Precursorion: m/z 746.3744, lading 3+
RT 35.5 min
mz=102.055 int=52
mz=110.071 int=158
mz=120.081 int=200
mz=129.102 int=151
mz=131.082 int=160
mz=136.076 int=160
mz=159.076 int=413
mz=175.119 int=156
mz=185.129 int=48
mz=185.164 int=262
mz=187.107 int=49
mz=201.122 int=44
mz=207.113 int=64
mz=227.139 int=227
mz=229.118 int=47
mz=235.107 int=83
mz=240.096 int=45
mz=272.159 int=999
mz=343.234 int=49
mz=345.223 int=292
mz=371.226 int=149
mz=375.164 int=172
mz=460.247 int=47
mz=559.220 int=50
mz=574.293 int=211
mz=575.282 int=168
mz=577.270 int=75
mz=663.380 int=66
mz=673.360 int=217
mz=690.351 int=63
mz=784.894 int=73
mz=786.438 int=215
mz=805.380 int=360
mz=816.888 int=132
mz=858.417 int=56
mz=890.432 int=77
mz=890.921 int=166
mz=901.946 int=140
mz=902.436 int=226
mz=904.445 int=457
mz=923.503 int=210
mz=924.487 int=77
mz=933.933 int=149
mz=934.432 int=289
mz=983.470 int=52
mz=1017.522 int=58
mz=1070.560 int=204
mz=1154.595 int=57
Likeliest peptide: SALVSFSAEQM[+15.9949]FHLVNDVAR
Confidence in the match: confident
Elemental formula: C98H153N27O31S | Calculated monoisotopic mass: 2236.0947 Da | Mass error: +3.0 ppm | Intensity explained: 62% | Bonds covered: 13 of 19 | From protein: Ribosome association toxin RatA (ratA, P0C6Q0) | Residues: 7-26 | Protein's organism: Vibrio cholerae | Measured neutral mass: 2236.101 Da | Residues whose order the peaks leave open: S1-A2, S7-M11, V18-A19
Identified fragments: immonium E at 102.055, immonium H at 110.071, immonium F at 120.081, a(2) at 131.082, b(2) at 159.076, y(1) at 175.119, int AL at 185.129, int VS at 187.107, int SF-CO at 207.113, int SF at 235.107, b(3) at 272.159, a(4) at 343.234, y(3) at 345.223, b(4) at 371.226, y(4) at 460.247, y(5) at 574.293, y(6) at 673.360, y(14)-CH4SO(2+) at 784.894, y(7) at 786.438, y(14)(2+) at 816.888, y(15)(2+) at 890.432, y(16)-CH4SO(2+) at 901.946, y(8) at 923.503, y(16)(2+) at 933.933, y(16)(2+) M+1 at 934.432, y(17)(2+) at 983.470, y(9) at 1070.560

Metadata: In terms of species, the sample is from Vibrio cholerae O1 biovar El Tor str. N16961. Sample details: material: cell lysate immunoprecipitate; genotype: wild type with empty vector control; treatment: anti-FLAG pull-down; medium: LB; time: mid-log phase. Digested with trypsin. The measurements used Q Exactive Plus as the mass spectrometer and HCD for fragmentation.